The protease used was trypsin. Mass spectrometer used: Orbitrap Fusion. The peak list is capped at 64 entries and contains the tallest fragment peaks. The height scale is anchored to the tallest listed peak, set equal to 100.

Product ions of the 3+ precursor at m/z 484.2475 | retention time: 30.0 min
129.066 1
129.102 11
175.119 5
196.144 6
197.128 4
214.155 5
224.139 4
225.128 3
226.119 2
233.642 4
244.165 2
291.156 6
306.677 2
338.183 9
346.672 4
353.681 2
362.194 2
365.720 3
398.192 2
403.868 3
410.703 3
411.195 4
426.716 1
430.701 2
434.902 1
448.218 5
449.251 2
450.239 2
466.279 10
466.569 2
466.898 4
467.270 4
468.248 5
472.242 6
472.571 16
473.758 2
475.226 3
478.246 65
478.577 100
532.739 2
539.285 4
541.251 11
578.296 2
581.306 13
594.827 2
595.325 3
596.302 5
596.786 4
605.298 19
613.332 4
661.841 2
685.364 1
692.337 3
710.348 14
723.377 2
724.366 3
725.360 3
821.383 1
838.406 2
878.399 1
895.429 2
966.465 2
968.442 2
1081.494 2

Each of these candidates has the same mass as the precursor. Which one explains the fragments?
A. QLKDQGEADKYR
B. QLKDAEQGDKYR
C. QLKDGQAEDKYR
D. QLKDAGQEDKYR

The answer is QLKDAGQEDKYR, option D. How many b and y ions does each candidate match? 13 for A, 14 for B, 12 for C and 16 for D.

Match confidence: 0.99
Annotation: y1 +R at 175.119 | y2 +Y at 338.183 | y3 +K at 466.279 | y3^2 at 233.642 | y4 +D at 581.306 | y4^2 at 291.156 | y5 +E at 710.348 | y6 +Q at 838.406 | y7 +G at 895.429 | y7^2 at 448.218 | y8 +A at 966.465 | y9 +D at 1081.494 | y9^2 at 541.251 | y10^2 +K at 605.298 | y10^3 at 403.868 | y11^2 +L at 661.841 | b6 at 613.332 | y3-17 at 449.251 | y5-18 at 692.337 | y5-18^2 at 346.672 | y6-17 at 821.383 | y6-18^2 at 410.703 | y6-17^2 at 411.195 | y7-17 at 878.399 | y8-17^2 at 475.226 | y9-17^2 at 532.739 | y10-17^2 at 596.786 | b2-18 at 224.139 | b4-17 at 468.248 | b5-17 at 539.285 | b6-18 at 595.325 | b6-17 at 596.302 | b7-18 at 723.377 | b7-17 at 724.366 | b7-18^2 at 362.194 | b8-18^2 at 426.716 | b9-17 at 968.442 | a2 at 214.155 | parent-18^3 at 478.246 | parent-17^3 at 478.577 | int(AG) at 129.066